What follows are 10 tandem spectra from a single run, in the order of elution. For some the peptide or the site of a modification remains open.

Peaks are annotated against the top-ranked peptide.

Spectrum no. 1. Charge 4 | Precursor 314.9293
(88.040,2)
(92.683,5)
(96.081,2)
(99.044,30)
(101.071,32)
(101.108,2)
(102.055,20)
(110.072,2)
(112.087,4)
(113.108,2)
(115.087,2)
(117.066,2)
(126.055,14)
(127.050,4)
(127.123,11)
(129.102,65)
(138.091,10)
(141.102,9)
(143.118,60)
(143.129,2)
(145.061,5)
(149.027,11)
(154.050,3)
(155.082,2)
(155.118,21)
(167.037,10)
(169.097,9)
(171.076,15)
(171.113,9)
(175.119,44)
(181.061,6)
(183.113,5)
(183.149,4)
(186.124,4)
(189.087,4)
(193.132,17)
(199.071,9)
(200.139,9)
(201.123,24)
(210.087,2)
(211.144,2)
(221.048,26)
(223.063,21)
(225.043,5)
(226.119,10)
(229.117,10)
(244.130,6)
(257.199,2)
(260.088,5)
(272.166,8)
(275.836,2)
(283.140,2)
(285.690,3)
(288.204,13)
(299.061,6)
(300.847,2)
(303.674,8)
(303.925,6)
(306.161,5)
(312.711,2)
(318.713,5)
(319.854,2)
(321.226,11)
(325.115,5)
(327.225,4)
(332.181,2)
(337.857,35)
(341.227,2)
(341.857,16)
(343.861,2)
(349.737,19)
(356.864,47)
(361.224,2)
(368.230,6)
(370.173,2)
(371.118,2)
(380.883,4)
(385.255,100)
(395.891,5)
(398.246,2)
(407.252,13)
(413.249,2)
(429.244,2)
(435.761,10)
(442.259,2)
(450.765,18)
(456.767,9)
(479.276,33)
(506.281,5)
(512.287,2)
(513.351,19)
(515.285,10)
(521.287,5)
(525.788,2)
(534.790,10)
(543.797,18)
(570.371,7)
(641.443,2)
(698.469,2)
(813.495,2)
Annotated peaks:
* 175.119 = y1 +R
* 288.204 = y2 +L
* 385.255 = y3 +P
* 193.132 = y3++
* 570.371 = y4 +K(cam)
* 285.690 = y4++
* 698.469 = y5 +K
* 349.737 = y5++
* 813.495 = y6 +D
* 407.252 = y6++
* 435.761 = y7++ +G
* 479.276 = y8++ +S
* 319.854 = y8+++
* 543.797 = y9++ +E
* 395.891 = y10+++ +V
* 171.113 = b2 +AV
* 368.230 = y3-NH3
* 341.227 = y5-NH3++
* 398.246 = y6-H2O++
* 534.790 = y9-H2O++
* 143.118 = a2
* 260.088 = internal SGD
* 429.244 = internal DKK(cam)
* 88.040 = imm. D
* 101.108 = imm. K
* 102.055 = imm. E
* 112.087 = imm. R-NH3
Shortlist:
- AVESGDKK(cam)PLR (0.60)
- AVESGDK(cam)KPLR (0.20)
- AVESGD(cam)KKPLR (0.10)
- another sequence or form (0.10)
The site of the modification is ambiguous.

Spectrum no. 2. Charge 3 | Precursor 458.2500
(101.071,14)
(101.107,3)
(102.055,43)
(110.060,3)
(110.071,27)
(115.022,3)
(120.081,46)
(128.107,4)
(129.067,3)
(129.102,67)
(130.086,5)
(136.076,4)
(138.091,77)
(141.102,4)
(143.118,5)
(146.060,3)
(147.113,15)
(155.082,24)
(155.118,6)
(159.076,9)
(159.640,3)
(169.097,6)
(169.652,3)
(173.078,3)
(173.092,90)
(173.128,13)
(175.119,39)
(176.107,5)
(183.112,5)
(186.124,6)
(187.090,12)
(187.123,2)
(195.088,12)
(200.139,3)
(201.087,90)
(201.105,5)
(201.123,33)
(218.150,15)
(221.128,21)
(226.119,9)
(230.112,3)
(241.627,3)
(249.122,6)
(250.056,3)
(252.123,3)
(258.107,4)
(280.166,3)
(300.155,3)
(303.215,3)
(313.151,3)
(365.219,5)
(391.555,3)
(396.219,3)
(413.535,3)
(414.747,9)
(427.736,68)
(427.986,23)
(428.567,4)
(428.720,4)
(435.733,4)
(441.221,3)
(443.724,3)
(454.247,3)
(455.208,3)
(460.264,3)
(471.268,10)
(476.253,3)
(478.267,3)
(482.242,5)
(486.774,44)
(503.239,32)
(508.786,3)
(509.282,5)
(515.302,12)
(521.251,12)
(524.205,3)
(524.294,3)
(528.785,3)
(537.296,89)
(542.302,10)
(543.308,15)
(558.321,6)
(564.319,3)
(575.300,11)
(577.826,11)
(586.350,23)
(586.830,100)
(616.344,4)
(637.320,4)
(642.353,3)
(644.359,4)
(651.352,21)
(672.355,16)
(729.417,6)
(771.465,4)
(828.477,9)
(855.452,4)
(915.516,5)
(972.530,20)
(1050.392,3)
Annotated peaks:
* 175.119 = y1 +R
* 586.350 = y4 +KPW
* 771.465 = y5 +K(cam)
* 828.477 = y6 +G
* 414.747 = y6++
* 915.516 = y7 +S
* 972.530 = y8 +G
* 486.774 = y8++
* 537.296 = y9++ +T
* 586.830 = y10++ +V
* 391.555 = y10+++
* 651.352 = y11++ +E
* 201.087 = b2 +AE
* 300.155 = b3 +V
* 441.221 = y3-NH3
* 528.785 = y9-NH3++
* 577.826 = y10-H2O++
* 642.353 = y11-H2O++
* 173.092 = a2
* 101.107 = imm. K
* 102.055 = imm. E
Shortlist:
- AEVTGSGK(cam)KPWR (0.75)
- another sequence or form (0.25)

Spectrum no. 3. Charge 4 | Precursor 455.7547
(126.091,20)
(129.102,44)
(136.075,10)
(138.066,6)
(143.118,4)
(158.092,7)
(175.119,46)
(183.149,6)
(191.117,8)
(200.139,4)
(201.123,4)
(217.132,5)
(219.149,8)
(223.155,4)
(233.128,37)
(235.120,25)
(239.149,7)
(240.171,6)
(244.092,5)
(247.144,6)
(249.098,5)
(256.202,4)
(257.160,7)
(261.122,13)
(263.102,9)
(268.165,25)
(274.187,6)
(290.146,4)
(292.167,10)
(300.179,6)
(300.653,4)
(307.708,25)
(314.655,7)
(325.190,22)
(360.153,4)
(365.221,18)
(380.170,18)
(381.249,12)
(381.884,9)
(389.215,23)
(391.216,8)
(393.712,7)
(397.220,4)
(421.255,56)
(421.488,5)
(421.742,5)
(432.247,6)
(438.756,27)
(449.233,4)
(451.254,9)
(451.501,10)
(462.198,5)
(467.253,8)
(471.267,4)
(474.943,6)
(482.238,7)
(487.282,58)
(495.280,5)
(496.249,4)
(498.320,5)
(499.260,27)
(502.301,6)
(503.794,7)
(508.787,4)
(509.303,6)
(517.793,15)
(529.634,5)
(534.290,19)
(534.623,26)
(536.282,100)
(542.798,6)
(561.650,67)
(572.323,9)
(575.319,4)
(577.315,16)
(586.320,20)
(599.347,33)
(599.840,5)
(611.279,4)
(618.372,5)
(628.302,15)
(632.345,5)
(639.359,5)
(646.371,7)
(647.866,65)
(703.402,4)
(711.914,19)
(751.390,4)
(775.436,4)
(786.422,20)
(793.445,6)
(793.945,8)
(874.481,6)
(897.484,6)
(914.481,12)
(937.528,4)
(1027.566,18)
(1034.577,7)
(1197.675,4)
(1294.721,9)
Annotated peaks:
* 175.119 = y1 +R
* 274.187 = y2 +V
* 421.255 = y3 +F
* 536.282 = y4 +D
* 325.190 = y5++ +I
* 786.422 = y6 +H
* 393.712 = y6++
* 914.481 = y7 +Q
* 1027.566 = y8 +L
* 1197.675 = y9 +K(ac)
* 1294.721 = y10 +P
* 647.866 = y10++
* 432.247 = y10+++
* 711.914 = y11++ +K
* 474.943 = y11+++
* 561.650 = y13+++ +PY
* 421.488 = y13++++
* 235.120 = b2 +HP
* 397.220 = b6++
* 1034.577 = b8 +LQ
* 517.793 = b8++
* 586.320 = b9++ +H
* 391.216 = b9+++
* 467.253 = b11+++ +ID
* 158.092 = y1-NH3
* 257.160 = y2-NH3
* 632.345 = y5-NH3
* 449.233 = y7-NH3++
* 639.359 = y10-NH3++
* 703.402 = y11-NH3++
* 380.170 = b3-H2O
* 508.787 = b8-H2O++
* 577.315 = b9-H2O++
* 451.254 = prec-H2O++++
* 451.501 = prec-NH3++++
* 219.149 = internal FV-CO
* 233.128 = internal PY-CO
* 240.171 = internal PK(ac)-CO
* 247.144 = internal FV
* 261.122 = internal PY
* 263.102 = internal DF
* 268.165 = internal PK(ac)
* 292.167 = internal YK
* 381.249 = internal PK(ac)L
* 389.215 = internal PYK
* 126.091 = imm. K(ac)-NH3
* 136.075 = imm. Y
* 143.118 = imm. K(ac)
* 421.742 = y13++++ iso1
Shortlist:
- HPYKPK(ac)LQHIDFVR (0.90)
Modifications: acetylation on K6; Theoretical neutral mass: 1818.9893 Da; Precursor mass error: +0.2 ppm

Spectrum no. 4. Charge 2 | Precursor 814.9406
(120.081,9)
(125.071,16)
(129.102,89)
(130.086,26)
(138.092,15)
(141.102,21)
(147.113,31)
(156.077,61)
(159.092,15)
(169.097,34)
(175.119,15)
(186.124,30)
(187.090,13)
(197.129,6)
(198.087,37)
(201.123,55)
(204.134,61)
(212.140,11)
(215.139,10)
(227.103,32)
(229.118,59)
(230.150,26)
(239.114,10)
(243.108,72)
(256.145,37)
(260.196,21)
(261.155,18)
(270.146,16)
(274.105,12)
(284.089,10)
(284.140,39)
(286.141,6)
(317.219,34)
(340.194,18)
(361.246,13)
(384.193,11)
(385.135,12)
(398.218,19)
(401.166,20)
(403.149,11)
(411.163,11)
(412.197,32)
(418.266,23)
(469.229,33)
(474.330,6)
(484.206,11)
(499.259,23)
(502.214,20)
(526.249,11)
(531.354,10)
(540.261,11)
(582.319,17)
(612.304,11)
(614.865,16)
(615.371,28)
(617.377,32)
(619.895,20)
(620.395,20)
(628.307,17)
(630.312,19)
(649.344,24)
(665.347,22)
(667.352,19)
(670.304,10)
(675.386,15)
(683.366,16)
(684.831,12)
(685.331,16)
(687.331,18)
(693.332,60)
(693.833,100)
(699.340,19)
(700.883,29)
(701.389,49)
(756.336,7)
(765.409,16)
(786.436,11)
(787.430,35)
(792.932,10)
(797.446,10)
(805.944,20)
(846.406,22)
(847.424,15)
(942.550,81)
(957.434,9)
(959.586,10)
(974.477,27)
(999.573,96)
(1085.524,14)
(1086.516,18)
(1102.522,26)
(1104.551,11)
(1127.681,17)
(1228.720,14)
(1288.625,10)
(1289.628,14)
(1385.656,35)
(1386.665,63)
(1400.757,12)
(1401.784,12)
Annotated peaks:
* 147.113 = y1 +K
* 260.196 = y2 +L
* 361.246 = y3 +T
* 474.330 = y4 +L
* 999.573 = y8
* 1127.681 = y9 +K
* 1228.720 = y10 +T
* 614.865 = y10++
* 1400.757 = y12 +GD
* 700.883 = y12++
* 765.409 = y13++ +E
* 229.118 = b2 +VE
* 286.141 = b3 +G
* 401.166 = b4 +D
* 502.214 = b5 +T
* 630.312 = b6 +K
* 129.102 = y1-H2O
* 130.086 = y1-NH3
* 484.206 = b5-H2O
* 612.304 = b6-H2O
* 201.123 = a2
* 805.944 = prec-H2O++
* 274.105 = internal GDT
* 403.149 = internal EGDT
* 526.249 = internal PELE(cam)
* 701.389 = y12++ iso1
Shortlist:
- VEGDTKPELE(cam)LTLK (0.30)
- VEGDTKPE(cam)LELTLK (0.20)
- VEGDTK(cam)PELELTLK (0.20)
- another sequence or form (0.30)
The site of the modification is ambiguous.

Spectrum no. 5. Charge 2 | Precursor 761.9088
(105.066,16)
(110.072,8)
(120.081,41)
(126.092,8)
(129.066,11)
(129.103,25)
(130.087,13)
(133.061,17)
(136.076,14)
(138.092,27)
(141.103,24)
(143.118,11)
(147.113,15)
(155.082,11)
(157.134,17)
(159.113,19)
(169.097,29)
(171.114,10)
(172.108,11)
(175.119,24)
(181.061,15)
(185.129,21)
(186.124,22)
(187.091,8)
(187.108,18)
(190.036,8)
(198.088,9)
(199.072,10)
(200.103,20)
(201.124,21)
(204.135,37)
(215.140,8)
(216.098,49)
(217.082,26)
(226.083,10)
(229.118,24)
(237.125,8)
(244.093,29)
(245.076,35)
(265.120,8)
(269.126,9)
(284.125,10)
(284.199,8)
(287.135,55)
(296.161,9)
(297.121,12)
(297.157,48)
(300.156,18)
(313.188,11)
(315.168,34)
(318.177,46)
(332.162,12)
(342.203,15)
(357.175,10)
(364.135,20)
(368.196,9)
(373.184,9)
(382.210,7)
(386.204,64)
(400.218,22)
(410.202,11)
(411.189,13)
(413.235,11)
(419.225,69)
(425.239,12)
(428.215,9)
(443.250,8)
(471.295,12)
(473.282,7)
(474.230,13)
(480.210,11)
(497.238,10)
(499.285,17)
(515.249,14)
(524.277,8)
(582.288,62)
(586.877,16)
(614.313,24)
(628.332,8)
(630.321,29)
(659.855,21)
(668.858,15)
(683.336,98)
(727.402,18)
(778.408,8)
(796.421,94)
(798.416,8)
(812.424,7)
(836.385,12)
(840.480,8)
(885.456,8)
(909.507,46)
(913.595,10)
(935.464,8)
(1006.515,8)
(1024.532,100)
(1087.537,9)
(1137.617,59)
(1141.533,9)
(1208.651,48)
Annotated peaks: nothing assigned
Shortlist: unidentified

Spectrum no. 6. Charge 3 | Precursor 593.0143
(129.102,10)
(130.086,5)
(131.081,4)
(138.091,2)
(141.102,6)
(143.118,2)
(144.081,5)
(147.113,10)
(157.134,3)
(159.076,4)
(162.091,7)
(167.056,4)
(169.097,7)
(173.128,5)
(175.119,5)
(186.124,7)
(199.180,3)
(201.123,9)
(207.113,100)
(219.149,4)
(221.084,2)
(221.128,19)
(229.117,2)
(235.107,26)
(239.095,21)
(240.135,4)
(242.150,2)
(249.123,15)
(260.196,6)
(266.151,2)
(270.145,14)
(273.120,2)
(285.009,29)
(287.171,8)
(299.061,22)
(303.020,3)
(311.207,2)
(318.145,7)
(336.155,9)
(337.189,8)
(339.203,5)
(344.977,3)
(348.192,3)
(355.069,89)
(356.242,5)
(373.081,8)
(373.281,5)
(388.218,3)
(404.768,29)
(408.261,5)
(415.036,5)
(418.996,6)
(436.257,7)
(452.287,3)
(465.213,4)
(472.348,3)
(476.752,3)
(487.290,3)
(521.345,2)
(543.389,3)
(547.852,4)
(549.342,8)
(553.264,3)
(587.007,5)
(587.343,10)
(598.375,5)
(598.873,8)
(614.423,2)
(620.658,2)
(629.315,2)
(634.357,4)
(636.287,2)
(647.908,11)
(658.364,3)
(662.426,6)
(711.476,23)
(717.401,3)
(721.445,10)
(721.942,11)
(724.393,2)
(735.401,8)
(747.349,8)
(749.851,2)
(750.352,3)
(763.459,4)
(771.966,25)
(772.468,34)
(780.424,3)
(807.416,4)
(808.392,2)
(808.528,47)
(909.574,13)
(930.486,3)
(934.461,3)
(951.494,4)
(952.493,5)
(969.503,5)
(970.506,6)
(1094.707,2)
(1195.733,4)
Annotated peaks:
* 147.113 = y1 +K
* 260.196 = y2 +L
* 373.281 = y3 +L
* 472.348 = y4 +V
* 543.389 = y5 +A
* 614.423 = y6 +A
* 711.476 = y7 +P
* 356.242 = y7++
* 808.528 = y8 +P
* 404.768 = y8++
* 909.574 = y9 +T
* 547.852 = y10++ +K(cam)
* 1195.733 = y11 +T
* 598.375 = y11++
* 647.908 = y12++ +V
* 721.445 = y13++ +F
* 771.966 = y14++ +T
* 235.107 = b2 +SF
* 336.155 = b3 +T
* 969.503 = b8
* 129.102 = y1-H2O
* 130.086 = y1-NH3
* 763.459 = y14-NH3++
* 318.145 = b3-H2O
* 465.213 = b4-H2O
* 951.494 = b8-H2O
* 207.113 = a2
* 587.007 = prec-H2O+++
* 587.343 = prec-NH3+++
* 141.102 = internal PA-CO
* 169.097 = internal PA
* 173.128 = internal VT-CO
* 201.123 = internal VT
* 221.128 = internal FT-CO
* 240.135 = internal PAA
* 242.150 = internal AAV
* 249.123 = internal FT
* 266.151 = internal PPA
* 287.171 = internal TK(cam)
* 337.189 = internal PPAA
* 339.203 = internal PAAV
* 348.192 = internal TFV
* 388.218 = internal TK(cam)T
* 436.257 = internal PPAAV
* 452.287 = internal PAAVL
* 487.290 = internal VTK(cam)T
* 549.342 = internal PPAAVL
* 598.873 = y11++ iso1
* 721.942 = y13++ iso1
* 772.468 = y14++ iso1
* 952.493 = b8-H2O iso1
* 970.506 = b8 iso1
Shortlist:
- SFTFVTK(cam)TPPAAVLLK (0.90)
Modifications: carbamidomethylation on K7; Theoretical neutral mass: 1776.0186 Da; Precursor mass error: +1.4 ppm

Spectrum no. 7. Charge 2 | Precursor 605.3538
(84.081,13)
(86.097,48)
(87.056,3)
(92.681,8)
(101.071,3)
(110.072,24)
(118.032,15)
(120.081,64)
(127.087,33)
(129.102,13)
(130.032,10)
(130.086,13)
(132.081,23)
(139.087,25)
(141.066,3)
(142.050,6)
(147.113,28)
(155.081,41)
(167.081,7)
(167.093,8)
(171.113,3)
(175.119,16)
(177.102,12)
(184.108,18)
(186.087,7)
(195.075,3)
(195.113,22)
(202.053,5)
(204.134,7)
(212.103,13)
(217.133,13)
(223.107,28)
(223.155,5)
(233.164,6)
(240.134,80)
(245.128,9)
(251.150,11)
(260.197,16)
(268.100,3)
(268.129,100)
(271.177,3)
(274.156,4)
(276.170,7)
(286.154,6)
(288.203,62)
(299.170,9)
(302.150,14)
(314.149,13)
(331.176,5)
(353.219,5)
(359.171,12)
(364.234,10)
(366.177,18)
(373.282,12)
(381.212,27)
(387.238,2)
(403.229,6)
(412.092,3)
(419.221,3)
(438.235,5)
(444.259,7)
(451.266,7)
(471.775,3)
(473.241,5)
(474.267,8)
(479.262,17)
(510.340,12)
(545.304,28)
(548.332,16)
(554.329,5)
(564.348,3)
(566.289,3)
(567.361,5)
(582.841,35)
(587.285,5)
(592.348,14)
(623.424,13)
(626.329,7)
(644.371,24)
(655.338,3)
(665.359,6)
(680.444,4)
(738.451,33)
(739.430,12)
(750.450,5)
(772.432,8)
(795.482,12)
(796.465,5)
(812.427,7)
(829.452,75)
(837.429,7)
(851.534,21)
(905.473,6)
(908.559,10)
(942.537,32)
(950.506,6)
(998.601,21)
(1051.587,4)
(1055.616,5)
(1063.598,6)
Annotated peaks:
* 147.113 = y1 +K
* 260.197 = y2 +L
* 373.282 = y3 +L
* 510.340 = y4 +H
* 623.424 = y5 +L
* 738.451 = y6 +D
* 851.534 = y7 +I
* 998.601 = y8 +F
* 548.332 = y9++ +P
* 212.103 = b2 +(cam)-GP
* 359.171 = b3 +F
* 587.285 = b5 +ID
* 837.429 = b7 +LH
* 419.221 = b7++
* 950.506 = b8 +L
* 1063.598 = b9 +L
* 129.102 = y1-H2O
* 130.086 = y1-NH3
* 87.056 = a1
* 184.108 = a2
* 331.176 = a3
* 364.234 = internal LHL
* 366.177 = internal DLH
* 473.241 = internal PFID
* 479.262 = internal IDLH
* 84.081 = imm. K-NH3
* 86.097 = imm. L/I
* 110.072 = imm. H
* 120.081 = imm. F
Shortlist:
- (cam)-GPFIDLHLLK (0.70)
- another sequence or form (0.30)

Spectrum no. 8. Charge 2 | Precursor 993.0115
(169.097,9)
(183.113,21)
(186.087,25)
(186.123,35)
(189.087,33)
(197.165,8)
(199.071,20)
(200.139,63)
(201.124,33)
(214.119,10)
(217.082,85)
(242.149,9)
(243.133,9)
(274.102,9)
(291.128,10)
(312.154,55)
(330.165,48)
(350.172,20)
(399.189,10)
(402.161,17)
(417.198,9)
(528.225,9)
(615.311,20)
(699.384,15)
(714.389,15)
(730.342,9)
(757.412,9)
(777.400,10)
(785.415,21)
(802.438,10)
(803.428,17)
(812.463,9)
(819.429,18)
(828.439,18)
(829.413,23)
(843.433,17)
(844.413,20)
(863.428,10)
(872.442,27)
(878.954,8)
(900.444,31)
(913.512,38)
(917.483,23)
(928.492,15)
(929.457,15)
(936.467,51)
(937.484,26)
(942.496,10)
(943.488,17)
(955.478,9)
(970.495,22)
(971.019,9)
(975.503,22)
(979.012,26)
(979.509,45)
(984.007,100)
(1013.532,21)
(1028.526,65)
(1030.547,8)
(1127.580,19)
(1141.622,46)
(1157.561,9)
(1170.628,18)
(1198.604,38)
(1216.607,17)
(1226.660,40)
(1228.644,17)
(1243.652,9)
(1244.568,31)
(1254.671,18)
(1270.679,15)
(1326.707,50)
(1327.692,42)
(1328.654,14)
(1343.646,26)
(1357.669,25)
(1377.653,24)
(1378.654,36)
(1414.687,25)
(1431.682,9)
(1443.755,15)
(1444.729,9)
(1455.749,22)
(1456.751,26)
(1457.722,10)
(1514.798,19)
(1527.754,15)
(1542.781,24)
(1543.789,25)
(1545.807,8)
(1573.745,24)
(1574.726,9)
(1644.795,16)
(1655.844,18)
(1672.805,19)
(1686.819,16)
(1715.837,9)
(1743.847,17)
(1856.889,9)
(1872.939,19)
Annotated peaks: nothing assigned
Shortlist: not identified

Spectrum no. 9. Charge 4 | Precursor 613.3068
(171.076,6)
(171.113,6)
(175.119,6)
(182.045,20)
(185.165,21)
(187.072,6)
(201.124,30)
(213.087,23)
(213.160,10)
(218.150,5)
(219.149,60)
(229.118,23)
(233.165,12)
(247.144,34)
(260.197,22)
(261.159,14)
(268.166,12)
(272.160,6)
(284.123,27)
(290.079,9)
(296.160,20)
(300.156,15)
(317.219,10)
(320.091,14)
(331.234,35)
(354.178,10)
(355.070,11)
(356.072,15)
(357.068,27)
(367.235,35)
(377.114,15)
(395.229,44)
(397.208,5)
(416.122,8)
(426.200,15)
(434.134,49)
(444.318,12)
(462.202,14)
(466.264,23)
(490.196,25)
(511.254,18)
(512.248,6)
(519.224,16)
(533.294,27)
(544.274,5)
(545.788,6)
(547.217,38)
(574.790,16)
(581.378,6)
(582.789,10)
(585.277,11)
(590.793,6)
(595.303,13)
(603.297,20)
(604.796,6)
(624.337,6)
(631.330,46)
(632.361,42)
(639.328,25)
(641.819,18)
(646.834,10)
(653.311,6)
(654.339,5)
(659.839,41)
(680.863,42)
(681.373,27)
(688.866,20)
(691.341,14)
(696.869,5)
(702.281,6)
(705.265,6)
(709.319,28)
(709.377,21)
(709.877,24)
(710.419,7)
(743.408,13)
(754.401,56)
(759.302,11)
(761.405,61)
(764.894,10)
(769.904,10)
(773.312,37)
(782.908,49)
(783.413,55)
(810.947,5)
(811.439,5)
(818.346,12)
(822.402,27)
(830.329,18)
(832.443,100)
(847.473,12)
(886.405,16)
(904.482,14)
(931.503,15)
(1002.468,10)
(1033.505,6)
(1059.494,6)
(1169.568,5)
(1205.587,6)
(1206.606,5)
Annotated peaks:
* 260.197 = y2 +IK
* 331.234 = y3 +A
* 444.318 = y4 +I
* 581.378 = y5 +H
* 710.419 = y6 +E
* 847.473 = y7 +H
* 574.790 = y10++ +DAD
* 631.330 = y11++ +I
* 680.863 = y12++ +V
* 754.401 = y13++ +F
* 810.947 = y14++ +L
* 320.091 = b2 +(cam)-DM(ox)
* 377.114 = b3 +G
* 434.134 = b4 +G
* 547.217 = b5 +L
* 759.302 = b7 +PD
* 830.329 = b8 +A
* 416.122 = b4-H2O
* 519.224 = a5
* 268.166 = internal GLP
* 284.123 = internal PDA
* 300.156 = internal DAL
* 397.208 = internal LPDA
* 544.274 = internal PDALF
Shortlist:
- (cam)-DM(ox)GGLPDALFVIDADHEHIAIK (0.55)
- D(cam)M(ox)GGLPDALFVIDADHEHIAIK (0.05)
- DM(ox)GGLPDALFVIDAD(cam)HEHIAIK (0.05)
- another sequence or form (0.35)
The site of the modification is ambiguous.

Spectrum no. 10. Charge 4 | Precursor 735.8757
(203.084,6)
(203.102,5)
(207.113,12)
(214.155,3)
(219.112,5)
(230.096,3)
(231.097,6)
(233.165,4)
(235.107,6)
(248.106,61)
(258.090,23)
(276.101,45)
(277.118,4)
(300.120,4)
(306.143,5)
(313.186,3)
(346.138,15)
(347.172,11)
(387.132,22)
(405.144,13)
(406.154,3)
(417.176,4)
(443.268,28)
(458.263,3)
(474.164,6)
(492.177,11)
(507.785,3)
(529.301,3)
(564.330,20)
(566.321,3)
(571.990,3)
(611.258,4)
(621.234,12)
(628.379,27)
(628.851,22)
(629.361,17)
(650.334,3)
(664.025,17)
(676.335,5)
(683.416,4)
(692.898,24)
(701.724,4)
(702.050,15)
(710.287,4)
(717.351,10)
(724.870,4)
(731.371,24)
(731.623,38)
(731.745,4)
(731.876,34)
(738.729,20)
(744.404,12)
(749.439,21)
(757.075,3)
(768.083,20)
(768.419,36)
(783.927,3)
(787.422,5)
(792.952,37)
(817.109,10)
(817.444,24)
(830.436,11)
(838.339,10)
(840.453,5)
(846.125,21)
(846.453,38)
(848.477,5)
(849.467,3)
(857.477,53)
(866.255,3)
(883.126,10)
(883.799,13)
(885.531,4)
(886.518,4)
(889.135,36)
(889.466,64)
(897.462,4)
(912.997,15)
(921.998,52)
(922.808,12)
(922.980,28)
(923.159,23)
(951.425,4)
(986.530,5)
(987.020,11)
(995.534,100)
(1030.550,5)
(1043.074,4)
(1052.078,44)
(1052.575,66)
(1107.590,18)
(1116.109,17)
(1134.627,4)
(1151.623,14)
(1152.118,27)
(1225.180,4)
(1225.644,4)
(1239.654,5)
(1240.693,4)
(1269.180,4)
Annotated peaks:
* 628.379 = y6
* 885.531 = y8 +TR
* 443.268 = y8++
* 507.785 = y9++ +E
* 564.330 = y10++ +I
* 628.851 = y11++ +E
* 692.898 = y12++ +K
* 749.439 = y13++ +L
* 792.952 = y14++ +S
* 857.477 = y15++ +E
* 571.990 = y15+++
* 921.998 = y16++ +E
* 995.534 = y17++ +F
* 664.025 = y17+++
* 1052.078 = y18++ +L
* 701.724 = y18+++
* 1116.109 = y19++ +Q
* 744.404 = y19+++
* 1151.623 = y20++ +A
* 768.083 = y20+++
* 817.109 = y21+++ +F
* 846.125 = y22+++ +S
* 889.135 = y23+++ +E
* 276.101 = b2 +(carb)-MT
* 405.144 = b3 +E
* 492.177 = b4 +S
* 710.287 = b6 +FA
* 838.339 = b7 +Q
* 951.425 = b8 +L
* 1239.654 = y11-NH3
* 848.477 = y15-H2O++
* 912.997 = y16-H2O++
* 986.530 = y17-H2O++
* 987.020 = y17-NH3++
* 1043.074 = y18-H2O++
* 1107.590 = y19-NH3++
* 258.090 = b2-H2O
* 387.132 = b3-H2O
* 474.164 = b4-H2O
* 621.234 = b5-H2O
* 248.106 = a2
* 731.371 = prec-H2O++++
* 731.623 = prec-NH3++++
* 203.102 = internal TE-CO
* 207.113 = internal SF-CO
* 219.112 = internal FA
* 231.097 = internal TE
* 235.107 = internal SF
* 277.118 = internal FE
* 306.143 = internal SFA
* 313.186 = internal AQL
* 347.172 = internal FAQ
* 458.263 = internal ESLK
* 731.876 = prec-NH3++++ iso1
* 768.419 = y20+++ iso1
* 817.444 = y21+++ iso1
* 846.453 = y22+++ iso1
* 889.466 = y23+++ iso1
* 1052.575 = y18++ iso1
* 1152.118 = y20++ iso1
Shortlist:
- (carb)-MTESFAQLFEESLKEIETRPGSIVR (0.75)
- another sequence or form (0.25)

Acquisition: Protein digestion was performed with trypsin. Fragmentation technique: HCD.